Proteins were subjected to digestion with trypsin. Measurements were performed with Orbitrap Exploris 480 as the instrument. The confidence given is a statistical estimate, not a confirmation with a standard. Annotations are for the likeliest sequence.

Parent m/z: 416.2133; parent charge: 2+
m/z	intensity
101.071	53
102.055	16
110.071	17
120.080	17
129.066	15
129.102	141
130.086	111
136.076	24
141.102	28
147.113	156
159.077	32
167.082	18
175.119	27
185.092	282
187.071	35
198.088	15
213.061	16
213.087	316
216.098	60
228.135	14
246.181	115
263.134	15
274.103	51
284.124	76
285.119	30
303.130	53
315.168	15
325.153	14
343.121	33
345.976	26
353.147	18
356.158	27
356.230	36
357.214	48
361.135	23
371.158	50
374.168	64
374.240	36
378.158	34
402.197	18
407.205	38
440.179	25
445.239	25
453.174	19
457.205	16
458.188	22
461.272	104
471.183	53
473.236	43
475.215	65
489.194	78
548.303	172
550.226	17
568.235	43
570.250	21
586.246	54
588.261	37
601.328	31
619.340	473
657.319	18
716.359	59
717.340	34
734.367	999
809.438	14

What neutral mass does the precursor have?
In daltons, 830.412, from (m/z − 1.00728) × 2.

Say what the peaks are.
101.07 -> Q immonium; 129.10 -> y1-H2O+; 130.09 -> y1-NH3+; 147.11 -> y1+; 159.08 -> AS internal; 185.09 -> a2+; 187.07 -> DA internal; 198.09 -> SQ-H2O internal; 213.09 -> b2+; 216.10 -> SQ internal; 228.14 -> QV internal; 246.18 -> y2+; 274.10 -> DAS internal; 284.12 -> b3+; 285.12 -> SSQ-H2O internal; 303.13 -> SSQ internal; 315.17 -> SQV internal; 353.15 -> b4-H2O+; 356.23 -> y3-H2O+; 357.21 -> y3-NH3+; 361.14 -> DASS internal; 371.16 -> b4+; 374.17 -> ASSQ internal; 374.24 -> y3+; 402.20 -> SSQV internal; 407.21 -> prec-H2O++; 440.18 -> b5-H2O+; 458.19 -> b5+; 461.27 -> y4+; 548.30 -> y5+; 568.24 -> b6-H2O+; 586.25 -> b6+; 601.33 -> y6-H2O+; 619.34 -> y6+; 716.36 -> y7-H2O+; 717.34 -> y7-NH3+; 734.37 -> y7+

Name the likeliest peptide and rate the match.
* PDASSQVK, confident, 99%

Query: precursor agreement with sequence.
Computed m/z 416.2140, giving -1.6 ppm error.

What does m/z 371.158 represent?
m/z 371.158 corresponds to b4+, i.e. the first 4 residues (PDAS), charge 1+.

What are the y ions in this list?
y1, y2, y3, y4, y5, y6 and y7.

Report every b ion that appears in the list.
b2, b3, b4, b5 and b6.